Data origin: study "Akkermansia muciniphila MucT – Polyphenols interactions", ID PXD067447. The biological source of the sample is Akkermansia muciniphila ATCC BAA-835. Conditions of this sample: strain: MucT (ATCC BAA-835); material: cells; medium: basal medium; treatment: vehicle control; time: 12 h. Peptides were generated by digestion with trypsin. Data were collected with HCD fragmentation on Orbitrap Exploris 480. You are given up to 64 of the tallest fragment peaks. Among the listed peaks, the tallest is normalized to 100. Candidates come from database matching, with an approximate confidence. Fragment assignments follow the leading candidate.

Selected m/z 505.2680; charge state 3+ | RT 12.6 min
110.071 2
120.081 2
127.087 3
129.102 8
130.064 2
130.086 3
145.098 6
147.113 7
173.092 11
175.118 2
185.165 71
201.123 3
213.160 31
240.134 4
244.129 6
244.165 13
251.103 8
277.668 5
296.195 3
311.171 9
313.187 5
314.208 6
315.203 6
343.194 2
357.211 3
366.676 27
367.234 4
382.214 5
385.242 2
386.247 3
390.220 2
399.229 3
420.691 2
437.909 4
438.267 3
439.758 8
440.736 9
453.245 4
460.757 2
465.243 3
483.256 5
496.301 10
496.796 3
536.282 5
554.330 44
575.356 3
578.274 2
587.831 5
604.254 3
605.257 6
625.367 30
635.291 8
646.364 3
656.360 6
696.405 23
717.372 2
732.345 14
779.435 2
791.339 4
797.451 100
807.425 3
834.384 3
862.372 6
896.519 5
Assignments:
110.07 → Imm-H
175.12 → y1
420.69 → b7²⁺
437.91 → y11³⁺
575.36 → y5
587.83 → y10²⁺
656.36 → y11²⁺
Possible peptides:
- AMHSRQEVSIISR, 0.90
Formula: C62H108N22O20S | Monoisotopic mass: 1512.7831 Da | Mass error: -0.6 ppm | Explained intensity: 4% | Backbone bonds with an ion: 5 of 12
Likely also present: LVTAAPAAAPK, 2+, precursor 505.31. Ions: y1 147.11, b2 213.16, y2 244.17, b3 314.21, y3 315.20, b4 385.24, y6 554.33, y7 625.37, y8 696.41, y9 797.45, y10 896.52